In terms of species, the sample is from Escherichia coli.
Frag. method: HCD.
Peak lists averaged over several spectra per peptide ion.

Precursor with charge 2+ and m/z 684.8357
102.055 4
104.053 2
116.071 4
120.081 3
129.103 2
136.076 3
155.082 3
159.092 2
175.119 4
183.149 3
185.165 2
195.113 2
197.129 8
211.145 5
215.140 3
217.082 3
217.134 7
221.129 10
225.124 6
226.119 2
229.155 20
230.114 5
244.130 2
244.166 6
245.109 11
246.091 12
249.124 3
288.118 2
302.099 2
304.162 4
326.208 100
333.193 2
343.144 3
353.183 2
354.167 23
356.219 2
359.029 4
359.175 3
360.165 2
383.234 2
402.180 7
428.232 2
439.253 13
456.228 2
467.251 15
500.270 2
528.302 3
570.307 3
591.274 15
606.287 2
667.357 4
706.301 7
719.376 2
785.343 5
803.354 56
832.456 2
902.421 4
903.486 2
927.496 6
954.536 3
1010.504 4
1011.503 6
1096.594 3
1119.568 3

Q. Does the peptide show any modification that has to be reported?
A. Yes. Modification(s): cyclisation to pyroglutamate on Q1 and deamidation on N7.

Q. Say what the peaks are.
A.
m/z 102.055: imm E
m/z 175.119: y1+
m/z 197.129: a2+
m/z 225.124: b2+
m/z 288.118: int SAE
m/z 304.162: y2+
m/z 354.167: b3+
m/z 356.219: int LEI
m/z 402.180: y7++
m/z 439.253: a4+
m/z 467.251: b4+
m/z 591.274: y5+
m/z 706.301: y6+
m/z 785.343: y7-H2O+
m/z 803.354: y7+
m/z 902.421: y8+

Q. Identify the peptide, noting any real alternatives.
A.
1) Q[-17.0265]LEIVPN[+0.9840]SAEER (very high, 99%)

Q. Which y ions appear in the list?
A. y1, y2, y5, y6, y7 and y8.